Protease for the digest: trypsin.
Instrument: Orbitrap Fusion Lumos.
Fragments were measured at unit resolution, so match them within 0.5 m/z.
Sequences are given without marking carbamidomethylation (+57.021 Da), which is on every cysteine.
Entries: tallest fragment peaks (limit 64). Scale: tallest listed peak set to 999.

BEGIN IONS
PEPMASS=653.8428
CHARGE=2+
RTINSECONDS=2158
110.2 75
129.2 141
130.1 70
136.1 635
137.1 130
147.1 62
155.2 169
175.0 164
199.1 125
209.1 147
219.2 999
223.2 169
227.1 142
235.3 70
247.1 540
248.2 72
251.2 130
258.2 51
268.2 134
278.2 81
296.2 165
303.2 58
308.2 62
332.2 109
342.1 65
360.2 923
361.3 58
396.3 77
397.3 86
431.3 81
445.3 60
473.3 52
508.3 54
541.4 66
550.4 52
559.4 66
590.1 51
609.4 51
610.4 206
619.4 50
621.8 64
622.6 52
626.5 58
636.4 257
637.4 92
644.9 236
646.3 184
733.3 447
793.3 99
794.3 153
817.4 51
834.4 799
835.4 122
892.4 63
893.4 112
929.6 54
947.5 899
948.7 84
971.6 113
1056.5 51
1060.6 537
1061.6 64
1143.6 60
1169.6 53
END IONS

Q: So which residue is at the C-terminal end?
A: R (arginine).

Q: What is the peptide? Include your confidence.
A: M(ox)VILTSSQQQR
Assignment confidence: 99%

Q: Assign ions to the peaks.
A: {"219.2": "a2", "360.2": "b3", "947.5": "y8", "834.4": "y7", "247.1": "b2", "1060.6": "y9", "733.3": "y6", "644.9": "prec-H2O++", "646.3": "y5", "175.0": "y1", "835.4": "y7 M+1", "332.2": "a3", "948.7": "y8 M+1", "431.3": "y3", "559.4": "y4", "541.4": "y4-H2O", "342.1": "b3-H2O", "1061.6": "y9 M+1", "445.3": "a4", "303.2": "y2", "361.3": "b3 M+1", "929.6": "y8-H2O", "473.3": "b4", "817.4": "y7-NH3"}

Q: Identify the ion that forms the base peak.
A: Peak at m/z 219.2, assigned a2: the first 2 residues (MV), charge 1+, minus CO.

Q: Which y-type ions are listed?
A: y1, y2, y3, y4, y5, y6, y7, y8 and y9.

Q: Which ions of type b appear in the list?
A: b2, b3 and b4.